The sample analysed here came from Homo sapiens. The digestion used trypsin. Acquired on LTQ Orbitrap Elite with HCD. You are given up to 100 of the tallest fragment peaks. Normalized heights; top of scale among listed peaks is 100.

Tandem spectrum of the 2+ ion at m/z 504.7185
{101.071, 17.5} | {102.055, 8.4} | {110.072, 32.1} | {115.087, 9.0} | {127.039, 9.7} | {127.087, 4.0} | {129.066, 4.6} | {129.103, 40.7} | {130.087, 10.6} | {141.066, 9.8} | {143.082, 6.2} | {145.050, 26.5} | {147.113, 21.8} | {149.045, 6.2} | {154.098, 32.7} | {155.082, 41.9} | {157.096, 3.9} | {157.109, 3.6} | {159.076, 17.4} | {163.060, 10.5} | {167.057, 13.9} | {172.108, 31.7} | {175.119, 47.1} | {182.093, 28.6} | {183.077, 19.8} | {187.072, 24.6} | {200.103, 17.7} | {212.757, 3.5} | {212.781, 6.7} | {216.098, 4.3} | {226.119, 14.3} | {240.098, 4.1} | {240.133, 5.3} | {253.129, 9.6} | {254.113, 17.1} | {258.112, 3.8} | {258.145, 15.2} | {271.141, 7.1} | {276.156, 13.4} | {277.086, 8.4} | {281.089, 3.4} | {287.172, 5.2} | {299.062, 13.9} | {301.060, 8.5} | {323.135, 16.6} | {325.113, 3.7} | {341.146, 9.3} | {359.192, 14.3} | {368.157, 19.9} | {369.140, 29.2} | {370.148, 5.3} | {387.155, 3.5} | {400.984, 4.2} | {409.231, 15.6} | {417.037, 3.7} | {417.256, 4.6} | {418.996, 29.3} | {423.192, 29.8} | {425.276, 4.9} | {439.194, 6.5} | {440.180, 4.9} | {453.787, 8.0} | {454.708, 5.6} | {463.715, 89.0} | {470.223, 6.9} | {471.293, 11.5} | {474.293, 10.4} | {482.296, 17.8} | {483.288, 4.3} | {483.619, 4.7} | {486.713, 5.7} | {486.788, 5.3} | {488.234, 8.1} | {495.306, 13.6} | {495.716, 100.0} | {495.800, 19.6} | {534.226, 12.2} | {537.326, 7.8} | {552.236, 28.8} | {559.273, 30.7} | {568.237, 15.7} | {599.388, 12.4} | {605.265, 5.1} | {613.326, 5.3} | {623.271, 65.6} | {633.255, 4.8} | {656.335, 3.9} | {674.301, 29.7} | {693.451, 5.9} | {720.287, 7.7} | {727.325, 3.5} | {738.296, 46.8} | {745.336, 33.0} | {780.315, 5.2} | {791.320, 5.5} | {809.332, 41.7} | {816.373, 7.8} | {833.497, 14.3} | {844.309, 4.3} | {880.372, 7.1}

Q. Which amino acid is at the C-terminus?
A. Lysine, symbol K.

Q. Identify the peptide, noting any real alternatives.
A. QAADAEM(ox)EK
Chance of being right: 99%

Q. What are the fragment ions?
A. y1 = 147.11; y2 = 276.16; y3 = 423.19; y4 = 552.24; y5 = 623.27; y6 = 738.30; y7 = 809.33; y8 = 880.37; b2 = 200.10; b3 = 271.14; y1-H2O = 129.10; y1-NH3 = 130.09; y2-H2O = 258.15; y3-CH4SO = 359.19; y4-CH4SO = 488.23; y4-H2O = 534.23; y5-CH4SO = 559.27; y5-H2O = 605.27; y6-CH4SO = 674.30; y6-H2O = 720.29; y7-CH4SO = 745.34; y7-H2O = 791.32; y8-CH4SO = 816.37; b2-H2O = 182.09; b2-NH3 = 183.08; b3-H2O = 253.13; b3-NH3 = 254.11; b4-H2O = 368.16; b4-NH3 = 369.14; b5-H2O = 439.19; b5-NH3 = 440.18; b6-H2O = 568.24; b8-H2O = 844.31; a1 = 101.07; a2 = 172.11; prec-H2O 2+ = 495.72; int AA-CO = 115.09; int AA = 143.08; int AD-CO = 159.08; int AD = 187.07; int EM(ox) = 277.09; imm. E = 102.06

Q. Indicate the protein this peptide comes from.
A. Plectin (PLEC, Q15149), residues 2298 to 2306.